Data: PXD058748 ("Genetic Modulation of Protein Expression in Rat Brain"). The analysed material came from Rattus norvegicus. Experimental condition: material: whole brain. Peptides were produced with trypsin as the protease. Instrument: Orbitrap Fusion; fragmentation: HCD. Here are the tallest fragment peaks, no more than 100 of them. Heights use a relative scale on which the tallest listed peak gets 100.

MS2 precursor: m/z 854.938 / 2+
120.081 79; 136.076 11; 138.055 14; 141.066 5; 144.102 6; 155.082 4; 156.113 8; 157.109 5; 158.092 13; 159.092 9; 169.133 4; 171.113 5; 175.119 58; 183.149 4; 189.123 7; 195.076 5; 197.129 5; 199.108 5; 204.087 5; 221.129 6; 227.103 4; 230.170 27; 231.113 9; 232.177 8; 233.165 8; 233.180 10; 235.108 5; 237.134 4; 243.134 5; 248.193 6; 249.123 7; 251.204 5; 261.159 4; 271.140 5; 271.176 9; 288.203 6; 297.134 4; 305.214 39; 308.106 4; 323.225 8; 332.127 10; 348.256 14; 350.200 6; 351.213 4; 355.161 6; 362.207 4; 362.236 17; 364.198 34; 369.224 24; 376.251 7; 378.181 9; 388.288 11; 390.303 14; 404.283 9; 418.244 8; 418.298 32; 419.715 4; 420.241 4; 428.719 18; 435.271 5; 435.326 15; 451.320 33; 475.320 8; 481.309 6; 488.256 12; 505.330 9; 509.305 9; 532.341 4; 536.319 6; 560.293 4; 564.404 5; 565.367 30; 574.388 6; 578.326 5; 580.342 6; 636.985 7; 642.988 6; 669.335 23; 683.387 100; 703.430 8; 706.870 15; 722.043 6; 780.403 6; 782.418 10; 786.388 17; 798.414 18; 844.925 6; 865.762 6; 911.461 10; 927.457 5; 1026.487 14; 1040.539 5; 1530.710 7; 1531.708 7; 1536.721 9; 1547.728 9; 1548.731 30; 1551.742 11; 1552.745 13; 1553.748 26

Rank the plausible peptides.
(tmtpro)-GFC(cam)LEDFTFLR
Estimated confidence: very high

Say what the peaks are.
175.119: y1, 288.203: y2, 435.271: y3, 536.319: y4, 683.387: y5, 798.414: y6, 927.457: y7, 1040.539: y8, 362.236: b1, 509.305: b2, 669.335: b3, 782.418: b4, 911.461: b5, 1026.487: b6, 157.109: y1-H2O, 158.092: y1-NH3, 271.176: y2-NH3, 418.244: y3-NH3, 780.403: y6-H2O, 481.309: a2, 362.207: int TFL, 120.081: immonium F, 305.214: cleaved tag

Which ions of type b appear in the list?
b1, b2, b3, b4, b5 and b6.

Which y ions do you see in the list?
y1, y2, y3, y4, y5, y6, y7 and y8.